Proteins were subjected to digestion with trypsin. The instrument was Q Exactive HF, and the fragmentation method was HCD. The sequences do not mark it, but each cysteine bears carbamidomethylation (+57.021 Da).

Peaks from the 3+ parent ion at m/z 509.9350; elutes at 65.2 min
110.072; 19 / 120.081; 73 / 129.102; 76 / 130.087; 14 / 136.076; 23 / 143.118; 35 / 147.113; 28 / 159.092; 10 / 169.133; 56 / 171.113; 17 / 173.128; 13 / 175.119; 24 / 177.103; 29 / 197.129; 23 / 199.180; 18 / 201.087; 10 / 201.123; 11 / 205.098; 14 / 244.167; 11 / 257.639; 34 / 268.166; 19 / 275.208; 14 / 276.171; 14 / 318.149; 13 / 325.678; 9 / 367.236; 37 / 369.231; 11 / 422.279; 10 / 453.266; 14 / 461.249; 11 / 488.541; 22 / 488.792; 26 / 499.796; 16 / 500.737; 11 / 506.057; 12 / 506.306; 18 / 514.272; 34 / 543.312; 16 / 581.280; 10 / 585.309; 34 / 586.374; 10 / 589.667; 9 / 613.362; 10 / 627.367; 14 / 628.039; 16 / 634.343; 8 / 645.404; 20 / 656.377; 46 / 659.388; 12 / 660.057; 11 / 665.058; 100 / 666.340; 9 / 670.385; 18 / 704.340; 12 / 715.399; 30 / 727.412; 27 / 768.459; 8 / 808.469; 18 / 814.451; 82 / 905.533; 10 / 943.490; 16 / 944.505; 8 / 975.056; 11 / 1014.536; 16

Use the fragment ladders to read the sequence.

The 3+ precursor ion, m/z 509.9350, has neutral mass 1526.783 Da.

y ladder as read from the C-terminus, with water plus a proton (19.018) as the base:
y1 147.113: +128.095 = K
y2 275.208: +128.095 = K
y3 422.279: +147.071 = F
y5 656.377: +234.098 = possibly A + Y, or F + S, or H + P (order not shown)
y6 727.412: +71.035 = A
y7 814.451: +87.039 = S
y8 943.490: +129.039 = E
y9 1014.536: +71.046 = A
Intact peptide (MH+) less the final y ion: 513.25 = an unassigned stretch

b-ion ladder, read starting at the N-terminus, from a single proton (1.007):
b2 197.129: +196.122 = possibly P + V (order not shown)
b3 268.166: +71.037 = A
b4 367.236: +99.070 = V
b5 514.272: +147.036 = M(+15.99)
b6 585.309: +71.037 = A

These steps get as far as [gap 196.122]AVM(+15.99)AESA[gap 234.098]FKK, leaving the gaps open.

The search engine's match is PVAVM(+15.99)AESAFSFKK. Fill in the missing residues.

PV weighs 196.121, for the gap of 196.122.
FS weighs 234.100, for the gap of 234.098.
Peptide mass: 1526.780 Da (calculated).

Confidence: almost certain, 99%
Assignments:
immonium F: 120.08
y1-H2O: 129.10
y1-NH3: 130.09
y1: 147.11
a2: 169.13
b2: 197.13
b3: 268.17
y2: 275.21
int(AVM(+15.99)): 318.15
b4: 367.24
y3: 422.28
b5: 514.27
y10++: 581.28
b6: 585.31
y12-CH4SO++: 634.34
y5: 656.38
y12++: 666.34
y6: 727.41
y7: 814.45
y8: 943.49
y9: 1014.54